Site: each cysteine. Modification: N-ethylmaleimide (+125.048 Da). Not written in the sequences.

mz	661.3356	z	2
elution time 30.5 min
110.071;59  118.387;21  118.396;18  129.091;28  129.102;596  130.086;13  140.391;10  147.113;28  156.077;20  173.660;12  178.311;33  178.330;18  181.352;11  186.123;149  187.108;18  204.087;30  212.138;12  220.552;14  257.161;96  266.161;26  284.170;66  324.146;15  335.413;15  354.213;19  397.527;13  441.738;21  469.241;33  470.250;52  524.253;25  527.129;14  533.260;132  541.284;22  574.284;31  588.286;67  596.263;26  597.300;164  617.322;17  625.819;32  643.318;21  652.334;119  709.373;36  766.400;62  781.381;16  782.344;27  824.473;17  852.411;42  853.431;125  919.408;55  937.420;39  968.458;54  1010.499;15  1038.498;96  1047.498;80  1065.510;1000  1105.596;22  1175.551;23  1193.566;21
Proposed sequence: AGKPDSGPAAWHK
Reliability: almost certain
Elemental formula: C59H88N18O17
Theoretical neutral mass: 1320.6575 Da
Precursor error: -0.6 ppm
Share of listed intensity explained: 85%
Bond coverage: 11 of 12
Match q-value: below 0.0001
Measured neutral mass: 1320.657 Da
Termini: one end was not made by the enzyme
Order taken from the database: P8-A9
Marked peaks:
  147.113 y1
  284.170 y2
  470.250 y3
  541.284 y4
  709.373 y6
  766.400 y7
  853.431 y8
  968.458 y9
  1065.510 y10
  533.260 y10++
  597.300 y11++
  625.819 y12++
  257.161 b3
  354.213 b4
  469.241 b5
  781.381 b9
  852.411 b10
  1038.498 b11
  1175.551 b12
  588.286 b12++
  129.102 y1-H2O
  130.086 y1-NH3
  266.161 y2-H2O
  524.253 y4-NH3
  1047.498 y10-H2O
  596.263 b7-NH3
  1010.499 a11
  652.334 precursor-H2O++
  186.123 internal GK
  324.146 internal WH
  110.071 H immonium

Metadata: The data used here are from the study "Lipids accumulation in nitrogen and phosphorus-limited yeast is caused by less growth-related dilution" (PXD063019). The study's record names Yarrowia lipolytica and Rhodotorula toruloides. Recorded for this sample: strain: IFO0880; material: cells; method: label-free data-dependent acquisition, Orbitrap Fusion Lumos. Digestion: trypsin. Fragmentation method: HCD.